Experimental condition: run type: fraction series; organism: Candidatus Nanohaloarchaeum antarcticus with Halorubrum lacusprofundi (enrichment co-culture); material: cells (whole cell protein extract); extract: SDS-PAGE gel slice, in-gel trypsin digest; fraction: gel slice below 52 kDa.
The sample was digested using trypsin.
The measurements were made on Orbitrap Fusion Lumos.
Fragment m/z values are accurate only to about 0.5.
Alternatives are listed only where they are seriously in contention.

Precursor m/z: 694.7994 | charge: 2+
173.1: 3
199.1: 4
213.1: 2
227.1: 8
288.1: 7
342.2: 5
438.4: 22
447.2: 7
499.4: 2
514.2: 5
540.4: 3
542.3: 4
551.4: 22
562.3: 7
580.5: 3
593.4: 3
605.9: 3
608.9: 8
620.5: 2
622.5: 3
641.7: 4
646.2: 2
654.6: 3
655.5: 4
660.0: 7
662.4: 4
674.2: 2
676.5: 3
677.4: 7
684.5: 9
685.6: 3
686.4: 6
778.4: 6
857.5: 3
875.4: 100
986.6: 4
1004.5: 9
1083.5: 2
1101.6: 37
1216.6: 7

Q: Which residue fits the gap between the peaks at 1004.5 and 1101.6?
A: Gap: 97.1 | Match: proline (P) | Residue mass: 97.1

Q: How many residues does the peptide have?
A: Residue count: 13.

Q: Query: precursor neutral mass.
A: 1387.584 Da [(m/z − 1.00728) × 2].

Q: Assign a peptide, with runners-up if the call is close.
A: TADPEPTDDGQSR
Confidence: confident

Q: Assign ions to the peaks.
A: 173.1 b2, 288.1 b3, 438.4 y8++, 447.2 y4, 514.2 b5, 542.3 y10-H2O++, 551.4 y10++, 562.3 y5, 593.4 b6-H2O, 608.9 y11++, 677.4 y6, 778.4 y7, 857.5 y8-H2O, 875.4 y8, 986.6 y9-H2O, 1004.5 y9, 1083.5 y10-H2O, 1101.6 y10, 1216.6 y11

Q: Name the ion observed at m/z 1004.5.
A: m/z 1004.5 = y9; the last 9 residues (EPTDDGQSR), charge 1+.